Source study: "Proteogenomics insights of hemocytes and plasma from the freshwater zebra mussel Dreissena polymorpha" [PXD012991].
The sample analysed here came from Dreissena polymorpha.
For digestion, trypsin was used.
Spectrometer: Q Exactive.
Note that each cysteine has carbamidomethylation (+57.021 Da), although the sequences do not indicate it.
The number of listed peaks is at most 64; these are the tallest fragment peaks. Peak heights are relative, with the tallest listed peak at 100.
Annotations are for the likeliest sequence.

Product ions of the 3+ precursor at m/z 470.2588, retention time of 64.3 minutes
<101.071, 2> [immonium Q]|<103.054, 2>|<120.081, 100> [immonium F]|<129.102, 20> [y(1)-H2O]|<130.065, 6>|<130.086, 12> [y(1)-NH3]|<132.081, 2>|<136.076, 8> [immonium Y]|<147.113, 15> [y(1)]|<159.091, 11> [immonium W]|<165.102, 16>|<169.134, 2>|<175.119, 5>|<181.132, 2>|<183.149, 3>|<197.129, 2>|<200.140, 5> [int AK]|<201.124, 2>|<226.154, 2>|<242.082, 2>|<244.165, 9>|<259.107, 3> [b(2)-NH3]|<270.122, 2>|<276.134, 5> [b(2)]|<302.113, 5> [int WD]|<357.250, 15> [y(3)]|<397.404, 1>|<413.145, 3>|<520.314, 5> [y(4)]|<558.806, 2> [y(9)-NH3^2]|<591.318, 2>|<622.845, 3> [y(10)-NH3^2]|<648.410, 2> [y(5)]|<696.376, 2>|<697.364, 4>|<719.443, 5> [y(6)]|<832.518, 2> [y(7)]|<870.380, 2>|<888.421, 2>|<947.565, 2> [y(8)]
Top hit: FQWDLAKYPIK (confidence 99%)
Monoisotopic mass: 1407.7551 Da | Precursor mass error: -0.4 ppm | Protein: V-type proton ATPase subunit C (DPMN_015319, A0A9D4S624) | Protein's organism: Dreissena polymorpha | Observed mass: 1407.755 Da | Order taken from the database: F1-Q2, P9-I10